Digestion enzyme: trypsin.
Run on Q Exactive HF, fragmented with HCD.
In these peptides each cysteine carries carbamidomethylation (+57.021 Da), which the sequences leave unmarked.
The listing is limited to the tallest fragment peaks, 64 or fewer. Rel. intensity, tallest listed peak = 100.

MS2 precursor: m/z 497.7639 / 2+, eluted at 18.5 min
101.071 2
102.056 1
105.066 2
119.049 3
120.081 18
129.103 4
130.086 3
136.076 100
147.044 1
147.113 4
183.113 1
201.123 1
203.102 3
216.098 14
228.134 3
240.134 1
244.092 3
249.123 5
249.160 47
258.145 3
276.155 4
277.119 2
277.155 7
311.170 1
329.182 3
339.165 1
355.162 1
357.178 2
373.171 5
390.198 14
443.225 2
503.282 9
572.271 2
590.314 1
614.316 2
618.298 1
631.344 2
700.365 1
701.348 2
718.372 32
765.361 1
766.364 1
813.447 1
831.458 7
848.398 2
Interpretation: YLSQINEK - near certain
Matched intensity: 85% | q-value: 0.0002 | Neutral mass: 993.513 Da | Residues the ladder does not order: none
Peak identities:
101.071 2 imm(Q)
102.056 1 imm(E)
105.066 2 none
119.049 3 none
120.081 18 none
129.103 4 y(1)-H2O+
130.086 3 y(1)-NH3+
136.076 100 imm(Y)
147.044 1 none
147.113 4 y(1)+
183.113 1 internal LS-H2O
201.123 1 internal LS
203.102 3 none
216.098 14 internal SQ
228.134 3 internal IN
240.134 1 none
244.092 3 internal NE
249.123 5 none
249.160 47 a(2)+
258.145 3 y(2)-H2O+
276.155 4 y(2)+
277.119 2 none
277.155 7 b(2)+
311.170 1 internal LSQ-H2O
329.182 3 internal LSQ
339.165 1 internal INE-H2O
355.162 1 none
357.178 2 internal INE
373.171 5 y(3)-NH3+
390.198 14 y(3)+
443.225 2 internal SQIN
503.282 9 y(4)+
572.271 2 none
590.314 1 none
614.316 2 y(5)-NH3+
618.298 1 none
631.344 2 y(5)+
700.365 1 y(6)-H2O+
701.348 2 none
718.372 32 y(6)+
765.361 1 none
766.364 1 none
813.447 1 y(7)-H2O+
831.458 7 y(7)+
848.398 2 none